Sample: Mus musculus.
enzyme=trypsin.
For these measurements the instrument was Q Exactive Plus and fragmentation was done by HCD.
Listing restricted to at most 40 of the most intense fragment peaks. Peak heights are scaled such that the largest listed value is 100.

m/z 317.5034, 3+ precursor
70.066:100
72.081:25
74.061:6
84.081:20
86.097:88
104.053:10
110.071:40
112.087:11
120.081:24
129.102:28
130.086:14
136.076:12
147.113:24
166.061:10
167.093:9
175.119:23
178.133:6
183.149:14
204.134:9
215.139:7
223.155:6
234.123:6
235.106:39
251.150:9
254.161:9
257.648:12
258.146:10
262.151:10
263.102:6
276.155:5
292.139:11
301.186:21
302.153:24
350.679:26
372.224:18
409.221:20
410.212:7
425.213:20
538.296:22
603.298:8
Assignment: LHPH(+57.02)FSR (confidence 90%)
Molecular formula: C43H63N15O10
Matched intensity: 58%
Bond coverage: 5 of 6
Order taken from the database: L1-H2
Ions assigned: y1 = 175.119; y2 = 262.151; y3 = 409.221; y4 = 603.298; y4++ = 302.153; y5++ = 350.679; y5+++ = 234.123; b2 = 251.150; a2 = 223.155; int FS = 235.106; int PH(+57.02) = 292.139; immonium P = 70.066; immonium L/I = 86.097; immonium H = 110.071; immonium R-NH3 = 112.087; immonium F = 120.081